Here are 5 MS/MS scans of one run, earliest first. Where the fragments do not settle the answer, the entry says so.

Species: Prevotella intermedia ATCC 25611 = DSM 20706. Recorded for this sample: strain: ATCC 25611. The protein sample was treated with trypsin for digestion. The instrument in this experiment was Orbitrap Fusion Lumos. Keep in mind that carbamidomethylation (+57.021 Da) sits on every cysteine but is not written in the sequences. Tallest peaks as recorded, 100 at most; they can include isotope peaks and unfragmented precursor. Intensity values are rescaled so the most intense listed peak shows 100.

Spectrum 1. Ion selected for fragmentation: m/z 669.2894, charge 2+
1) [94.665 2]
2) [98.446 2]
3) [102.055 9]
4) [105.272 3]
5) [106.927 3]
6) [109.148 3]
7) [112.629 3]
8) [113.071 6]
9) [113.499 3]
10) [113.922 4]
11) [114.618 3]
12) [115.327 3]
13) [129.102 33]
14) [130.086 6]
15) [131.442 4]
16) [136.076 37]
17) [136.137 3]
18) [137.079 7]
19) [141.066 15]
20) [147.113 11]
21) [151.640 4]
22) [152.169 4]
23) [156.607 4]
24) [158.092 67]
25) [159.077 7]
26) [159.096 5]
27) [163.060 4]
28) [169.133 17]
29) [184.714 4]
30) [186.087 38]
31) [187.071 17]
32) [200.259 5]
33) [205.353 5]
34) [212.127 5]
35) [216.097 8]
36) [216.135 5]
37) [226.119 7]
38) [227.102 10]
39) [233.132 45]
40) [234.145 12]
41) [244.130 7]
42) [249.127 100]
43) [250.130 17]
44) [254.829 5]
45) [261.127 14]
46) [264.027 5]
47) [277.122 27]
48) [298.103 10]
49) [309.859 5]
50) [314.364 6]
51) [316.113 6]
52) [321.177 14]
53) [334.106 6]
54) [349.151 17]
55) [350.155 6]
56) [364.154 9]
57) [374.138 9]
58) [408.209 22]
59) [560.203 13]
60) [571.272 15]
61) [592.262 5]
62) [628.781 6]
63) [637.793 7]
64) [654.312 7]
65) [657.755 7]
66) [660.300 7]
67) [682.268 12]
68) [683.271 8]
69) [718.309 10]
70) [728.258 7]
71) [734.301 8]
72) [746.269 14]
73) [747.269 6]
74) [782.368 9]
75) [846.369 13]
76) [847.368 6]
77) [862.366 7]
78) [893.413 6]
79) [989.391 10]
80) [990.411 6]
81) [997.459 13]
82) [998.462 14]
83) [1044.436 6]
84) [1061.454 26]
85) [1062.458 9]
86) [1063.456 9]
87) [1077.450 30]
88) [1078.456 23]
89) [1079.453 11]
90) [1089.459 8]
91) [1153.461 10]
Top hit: M[Oxidation]LSQQM[Dioxidation]YSSSK
Confidence in the match: 0.90
Bond coverage: 9 of 10
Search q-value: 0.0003
Precursor neutral mass: 1336.564 Da
Ions assigned: y(1) +K = 147.113 | y(2) +S = 234.145 | y(3) +S = 321.177 | y(4) +S = 408.209 | y(5) +Y = 571.272 | y(6) +M[Dioxidation] = 734.301 | y(7) +Q = 862.366 | y(8) +Q = 990.411 | y(9) +S = 1077.450 | b(2) +M[Oxidation]L = 261.127 | y(1)-H2O = 129.102 | y(1)-NH3 = 130.086 | y(2)-H2O = 216.135 | a(2) = 233.132 | imm(Y) = 136.076 | imm(Y) M+1 = 137.079 | y(9) M+1 = 1078.456 | y(9) M+2 = 1079.453

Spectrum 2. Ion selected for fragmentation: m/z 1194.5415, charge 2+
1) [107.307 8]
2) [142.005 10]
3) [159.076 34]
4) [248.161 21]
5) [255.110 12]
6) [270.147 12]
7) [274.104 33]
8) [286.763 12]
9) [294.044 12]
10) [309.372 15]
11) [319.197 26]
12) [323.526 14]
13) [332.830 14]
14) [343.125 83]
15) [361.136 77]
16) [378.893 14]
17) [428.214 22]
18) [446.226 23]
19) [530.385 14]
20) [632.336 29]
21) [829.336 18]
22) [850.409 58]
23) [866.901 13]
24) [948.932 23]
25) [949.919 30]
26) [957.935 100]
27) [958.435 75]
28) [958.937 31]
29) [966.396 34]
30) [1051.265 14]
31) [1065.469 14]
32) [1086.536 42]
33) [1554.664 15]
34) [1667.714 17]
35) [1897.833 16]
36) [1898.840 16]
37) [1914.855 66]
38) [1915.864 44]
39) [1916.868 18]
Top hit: SADSIPSSQGQEDHVSMGANAATK
Confidence in the match: 0.90
Bond coverage: 9 of 23
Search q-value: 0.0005
Precursor neutral mass: 2387.068 Da
Ions assigned: y(2) +TK = 248.161 | y(3) +A = 319.197 | y(7) = 632.336 | y(9) +SM = 850.409 | y(11) +HV = 1086.536 | y(19) = 1914.855 | y(19)++ = 957.935 | b(2) +SA = 159.076 | b(3) +D = 274.104 | b(4) +S = 361.136 | y(19)-NH3 = 1897.833 | y(19)-H2O++ = 948.932 | b(4)-H2O = 343.125 | y(19)++ M+1 = 958.435 | y(19)++ M+2 = 958.937 | y(19)-NH3 M+1 = 1898.840 | y(19) M+1 = 1915.864 | y(19) M+2 = 1916.868

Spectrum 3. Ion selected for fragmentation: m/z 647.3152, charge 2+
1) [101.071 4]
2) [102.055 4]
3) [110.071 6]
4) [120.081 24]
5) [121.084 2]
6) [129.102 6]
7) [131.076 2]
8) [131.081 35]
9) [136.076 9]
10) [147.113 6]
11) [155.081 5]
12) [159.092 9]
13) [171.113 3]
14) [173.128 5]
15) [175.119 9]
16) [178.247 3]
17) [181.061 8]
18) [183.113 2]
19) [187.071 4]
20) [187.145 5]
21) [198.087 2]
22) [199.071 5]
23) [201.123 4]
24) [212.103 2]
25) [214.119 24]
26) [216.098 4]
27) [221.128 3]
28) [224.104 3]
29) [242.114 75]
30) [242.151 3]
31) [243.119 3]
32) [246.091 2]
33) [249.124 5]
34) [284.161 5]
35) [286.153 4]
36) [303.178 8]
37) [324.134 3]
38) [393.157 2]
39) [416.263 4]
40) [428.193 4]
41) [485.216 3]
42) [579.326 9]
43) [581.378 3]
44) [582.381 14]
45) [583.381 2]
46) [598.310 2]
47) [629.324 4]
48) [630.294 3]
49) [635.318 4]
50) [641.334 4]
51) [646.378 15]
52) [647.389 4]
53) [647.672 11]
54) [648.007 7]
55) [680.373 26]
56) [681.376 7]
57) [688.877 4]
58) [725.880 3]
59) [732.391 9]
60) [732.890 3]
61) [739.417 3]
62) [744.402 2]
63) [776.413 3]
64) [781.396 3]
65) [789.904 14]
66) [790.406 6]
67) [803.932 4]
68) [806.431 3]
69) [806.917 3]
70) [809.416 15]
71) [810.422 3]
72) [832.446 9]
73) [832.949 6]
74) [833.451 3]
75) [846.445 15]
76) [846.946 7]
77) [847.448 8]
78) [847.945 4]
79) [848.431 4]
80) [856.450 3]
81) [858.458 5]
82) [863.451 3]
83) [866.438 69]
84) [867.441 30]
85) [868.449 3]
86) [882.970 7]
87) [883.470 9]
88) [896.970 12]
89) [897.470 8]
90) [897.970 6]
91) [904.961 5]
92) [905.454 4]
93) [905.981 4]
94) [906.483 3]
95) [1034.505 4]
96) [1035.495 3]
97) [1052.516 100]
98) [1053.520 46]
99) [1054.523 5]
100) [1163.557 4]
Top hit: [Delta:H(2)C(2)]-SQWGETYIQR
Confidence in the match: 0.80
Precursor neutral mass: 1292.616 Da
Ions assigned: y(1) +R = 175.119 | y(2) +Q = 303.178 | y(3) +I = 416.263 | y(4) +Y = 579.326 | y(5) +T = 680.373 | y(6) +E = 809.416 | y(7) +G = 866.438 | y(8) +W = 1052.516 | b(2) +[Delta:H(2)C(2)]-SQ = 242.114 | b(3) +W = 428.193 | b(4) +G = 485.216 | y(2)-NH3 = 286.153 | y(7)-H2O = 848.431 | y(8)-H2O = 1034.505 | y(8)-NH3 = 1035.495 | y(9)-NH3 = 1163.557 | b(2)-H2O = 224.104 | a(2) = 214.119 | internal-GE = 187.071 | internal-IQ = 242.151 | imm(Q) = 101.071 | imm(E) = 102.055 | imm(Y) = 136.076 | imm(W) = 159.092 | b(2) M+1 = 243.119 | y(5) M+1 = 681.376 | y(6) M+1 = 810.422 | y(7) M+1 = 867.441 | y(7) M+2 = 868.449 | y(8) M+1 = 1053.520 | y(8) M+2 = 1054.523

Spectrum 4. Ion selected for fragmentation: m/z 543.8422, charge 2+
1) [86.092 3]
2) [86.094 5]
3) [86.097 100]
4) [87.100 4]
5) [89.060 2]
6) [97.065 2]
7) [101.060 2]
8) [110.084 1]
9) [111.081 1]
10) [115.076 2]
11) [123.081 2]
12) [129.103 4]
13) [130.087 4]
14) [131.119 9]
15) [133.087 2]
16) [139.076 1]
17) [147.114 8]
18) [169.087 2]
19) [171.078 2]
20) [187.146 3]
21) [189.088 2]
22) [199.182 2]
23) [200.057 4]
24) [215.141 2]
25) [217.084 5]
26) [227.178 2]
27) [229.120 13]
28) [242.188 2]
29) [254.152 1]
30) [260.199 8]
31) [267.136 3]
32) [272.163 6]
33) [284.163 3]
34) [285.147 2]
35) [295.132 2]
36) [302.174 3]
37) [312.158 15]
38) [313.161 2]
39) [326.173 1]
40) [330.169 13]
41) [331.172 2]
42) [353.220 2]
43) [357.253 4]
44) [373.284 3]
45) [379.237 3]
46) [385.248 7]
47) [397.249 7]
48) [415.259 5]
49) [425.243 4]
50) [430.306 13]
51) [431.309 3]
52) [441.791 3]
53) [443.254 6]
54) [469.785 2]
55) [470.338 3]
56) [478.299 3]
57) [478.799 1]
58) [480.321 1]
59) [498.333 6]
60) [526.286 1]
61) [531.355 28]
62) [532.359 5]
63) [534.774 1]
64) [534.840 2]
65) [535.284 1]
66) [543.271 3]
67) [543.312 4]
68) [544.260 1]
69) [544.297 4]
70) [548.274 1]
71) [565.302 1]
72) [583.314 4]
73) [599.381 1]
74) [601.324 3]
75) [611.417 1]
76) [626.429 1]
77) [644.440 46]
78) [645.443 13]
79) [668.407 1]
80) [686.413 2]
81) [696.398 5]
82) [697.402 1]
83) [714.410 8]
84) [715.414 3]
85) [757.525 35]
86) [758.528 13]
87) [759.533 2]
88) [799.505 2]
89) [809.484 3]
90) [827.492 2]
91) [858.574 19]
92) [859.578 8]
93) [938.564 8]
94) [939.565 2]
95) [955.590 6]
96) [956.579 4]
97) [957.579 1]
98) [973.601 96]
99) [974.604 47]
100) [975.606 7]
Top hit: IN[Deamidated]TILTGLLK
Confidence in the match: 0.99
Bond coverage: 9 of 9
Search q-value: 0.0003
Precursor neutral mass: 1085.670 Da
Ions assigned: y(1) +K = 147.114 | y(2) +L = 260.199 | y(3) +L = 373.284 | y(4) +G = 430.306 | y(5) +T = 531.355 | y(6) +L = 644.440 | y(7) +I = 757.525 | y(8) +T = 858.574 | y(9) +N[Deamidated] = 973.601 | b(2) +IN[Deamidated] = 229.120 | b(3) +T = 330.169 | b(4) +I = 443.254 | b(7) +LTG = 714.410 | b(8) +L = 827.492 | y(1)-H2O = 129.103 | y(1)-NH3 = 130.087 | y(2)-H2O = 242.188 | y(6)-H2O = 626.429 | y(9)-H2O = 955.590 | y(9)-NH3 = 956.579 | y(9)-H2O++ = 478.299 | b(3)-H2O = 312.158 | b(4)-H2O = 425.243 | b(7)-H2O = 696.398 | b(8)-H2O = 809.484 | a(3) = 302.174 | a(4) = 415.259 | a(7) = 686.413 | a(8) = 799.505 | prec-H2O++ = 534.840 | internal-TI-CO = 187.146 | internal-N[Deamidated]T-CO = 189.088 | internal-IL-CO = 199.182 | internal-TI = 215.141 | internal-N[Deamidated]T = 217.084 | internal-IL = 227.178 | internal-LTG-H2O = 254.152 | internal-LTG = 272.163 | internal-ILTG = 385.248 | imm(L/I) = 86.097 | imm(L/I) M+1 = 87.100 | b(3)-H2O M+1 = 313.161 | b(3) M+1 = 331.172 | y(4) M+1 = 431.309 | y(9)-H2O++ M+1 = 478.799 | y(5) M+1 = 532.359 | y(6) M+1 = 645.443 | b(7)-H2O M+1 = 697.402 | b(7) M+1 = 715.414 | y(7) M+1 = 758.528 | y(7) M+2 = 759.533 | y(8) M+1 = 859.578 | y(9)-NH3 M+1 = 957.579 | y(9) M+1 = 974.604 | y(9) M+2 = 975.606

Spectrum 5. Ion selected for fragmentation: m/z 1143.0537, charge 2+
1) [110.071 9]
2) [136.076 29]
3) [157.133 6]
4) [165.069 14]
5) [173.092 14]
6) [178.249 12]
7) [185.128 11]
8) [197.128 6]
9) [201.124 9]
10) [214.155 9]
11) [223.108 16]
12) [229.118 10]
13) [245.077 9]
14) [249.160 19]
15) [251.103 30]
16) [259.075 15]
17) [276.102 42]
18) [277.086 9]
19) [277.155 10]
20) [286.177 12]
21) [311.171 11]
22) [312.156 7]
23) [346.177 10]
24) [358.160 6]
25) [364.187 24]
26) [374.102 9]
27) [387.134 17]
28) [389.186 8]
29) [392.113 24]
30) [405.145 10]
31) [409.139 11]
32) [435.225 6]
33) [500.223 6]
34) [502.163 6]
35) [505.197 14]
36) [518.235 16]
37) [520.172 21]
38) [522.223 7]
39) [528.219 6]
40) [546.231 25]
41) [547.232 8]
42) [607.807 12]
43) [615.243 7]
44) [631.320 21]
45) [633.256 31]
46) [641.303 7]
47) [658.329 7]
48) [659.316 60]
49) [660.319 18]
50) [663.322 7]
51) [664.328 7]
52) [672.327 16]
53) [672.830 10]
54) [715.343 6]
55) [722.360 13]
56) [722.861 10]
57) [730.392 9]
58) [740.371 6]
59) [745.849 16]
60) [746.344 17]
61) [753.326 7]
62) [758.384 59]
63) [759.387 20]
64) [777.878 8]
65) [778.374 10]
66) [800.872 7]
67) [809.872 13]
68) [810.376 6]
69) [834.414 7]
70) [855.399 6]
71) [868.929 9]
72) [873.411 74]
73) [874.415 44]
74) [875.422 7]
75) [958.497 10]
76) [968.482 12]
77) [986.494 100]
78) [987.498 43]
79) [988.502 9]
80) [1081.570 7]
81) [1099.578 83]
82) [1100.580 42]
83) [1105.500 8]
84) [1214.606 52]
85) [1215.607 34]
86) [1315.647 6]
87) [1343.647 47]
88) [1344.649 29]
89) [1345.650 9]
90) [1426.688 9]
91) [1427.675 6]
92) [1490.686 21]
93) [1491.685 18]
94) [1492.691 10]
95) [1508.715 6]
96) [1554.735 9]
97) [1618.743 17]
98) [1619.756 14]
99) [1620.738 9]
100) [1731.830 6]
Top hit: ASYSHLVDILDEM[Oxidation]QISYIAT
Confidence in the match: 0.99
Bond coverage: 11 of 19
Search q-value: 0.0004
Precursor neutral mass: 2284.093 Da
Ions assigned: b(5) = 546.231 | b(6) +L = 659.316 | b(7) +V = 758.384 | b(8) +D = 873.411 | b(9) +I = 986.494 | b(10) +L = 1099.578 | b(11) +D = 1214.606 | b(11)++ = 607.807 | b(12) +E = 1343.647 | b(12)++ = 672.327 | b(13) +M[Oxidation] = 1490.686 | b(13)++ = 745.849 | b(14) +Q = 1618.743 | b(14)++ = 809.872 | b(15) +I = 1731.830 | y(2)-H2O = 173.092 | y(3)-H2O = 286.177 | b(5)-H2O = 528.219 | b(6)-H2O = 641.303 | b(7)-H2O = 740.371 | b(8)-H2O = 855.399 | b(9)-H2O = 968.482 | b(10)-H2O = 1081.570 | b(12)-H2O++ = 663.322 | b(13)-CH4SO = 1426.688 | b(14)-CH4SO = 1554.735 | b(14)-H2O++ = 800.872 | a(5) = 518.235 | a(6) = 631.320 | a(7) = 730.392 | a(9) = 958.497 | a(12) = 1315.647 | internal-IA-CO = 157.133 | internal-IA = 185.128 | internal-IS = 201.124 | internal-SY-CO = 223.108 | internal-DI = 229.118 | internal-DE = 245.077 | internal-YI-CO = 249.160 | internal-SY = 251.103 | internal-EM[Oxidation]-H2O = 259.075 | internal-M[Oxidation]Q = 276.102 | internal-EM[Oxidation] = 277.086 | internal-YI = 277.155 | internal-ISY-H2O = 346.177 | internal-LDE = 358.160 | internal-ISY = 364.187 | internal-DEM[Oxidation]-H2O = 374.102 | internal-EM[Oxidation]Q-H2O = 387.134 | internal-M[Oxidation]QI = 389.186 | internal-DEM[Oxidation] = 392.113 | internal-EM[Oxidation]Q = 405.145 | internal-SYIA = 435.225 | internal-LDEM[Oxidation] = 505.197 | internal-DEM[Oxidation]Q = 520.172 | imm(H) = 110.071 | imm(Y) = 136.076 | b(5) M+1 = 547.232 | b(6) M+1 = 660.319 | b(12)++ M+1 = 672.830 | b(13)++ M+1 = 746.344 | b(7) M+1 = 759.387 | b(14)++ M+1 = 810.376 | b(8) M+1 = 874.415 | b(8) M+2 = 875.422 | b(9) M+1 = 987.498 | b(9) M+2 = 988.502 | b(10) M+1 = 1100.580 | b(11) M+1 = 1215.607 | b(12) M+1 = 1344.649 | b(12) M+2 = 1345.650 | b(13) M+1 = 1491.685 | b(13) M+2 = 1492.691 | b(14) M+1 = 1619.756